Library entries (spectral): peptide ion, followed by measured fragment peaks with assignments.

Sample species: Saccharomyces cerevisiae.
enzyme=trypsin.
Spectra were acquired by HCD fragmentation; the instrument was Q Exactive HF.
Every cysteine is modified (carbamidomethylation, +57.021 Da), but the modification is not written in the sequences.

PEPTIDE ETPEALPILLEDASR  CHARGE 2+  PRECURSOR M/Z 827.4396
> 102.055 : 1 (a1)
> 110.072 : 5
> 120.081 : 7
> 129.102 : 2
> 136.076 : 3
> 140.070 : 3
> 147.113 : 1
> 158.081 : 1
> 175.119 : 3 (y1)
> 181.097 : 1 (TP-H2O internal)
> 183.149 : 5 (LP-CO internal)
> 185.092 : 3
> 185.129 : 1 (AL internal)
> 187.071 : 1 (DA internal)
> 199.108 : 9 (TP internal)
> 203.103 : 3 (a2)
> 211.144 : 5 (LP internal)
> 213.087 : 3 (b2-H2O)
> 227.103 : 25 (PE internal)
> 231.097 : 2 (b2)
> 243.133 : 1 (LE internal)
> 244.130 : 1
> 244.166 : 3
> 245.129 : 1
> 252.109 : 1
> 258.108 : 2
> 270.145 : 1
> 282.182 : 1 (ALP internal)
> 292.130 : 2
> 298.140 : 57 (PEA internal)
> 310.140 : 3 (b3-H2O)
> 315.167 : 2
> 324.228 : 3 (LPI internal)
> 333.188 : 10 (y3)
> 367.199 : 2
> 381.175 : 1
> 383.229 : 11
> 399.188 : 1 (TPEA internal)
> 411.226 : 11 (PEAL internal)
> 421.171 : 1
> 437.312 : 1 (LPIL internal)
> 439.182 : 8 (b4-H2O)
> 448.215 : 4 (y4)
> 457.192 : 1 (b4)
> 492.209 : 2
> 494.262 : 2
> 507.287 : 4 (y9^2)
> 508.280 : 1 (PEALP internal)
> 510.218 : 7 (b5-H2O)
> 512.267 : 1
> 528.229 : 4 (b5)
> 540.267 : 2
> 577.256 : 4 (y5)
> 596.297 : 1
> 623.303 : 5 (b6-H2O)
> 626.278 : 1
> 641.313 : 3 (b6)
> 690.342 : 6 (y6)
> 712.398 : 2 (y13^2)
> 803.426 : 7 (y7)
> 916.511 : 4 (y8)
> 995.551 : 2 (y9-H2O)
> 996.542 : 2 (y9-NH3)
> 1013.563 : 100 (y9)
> 1126.646 : 12 (y10)
> 1197.685 : 9 (y11)
> 1326.730 : 3 (y12)
> 1423.776 : 5 (y13)
Probability correct: 0.99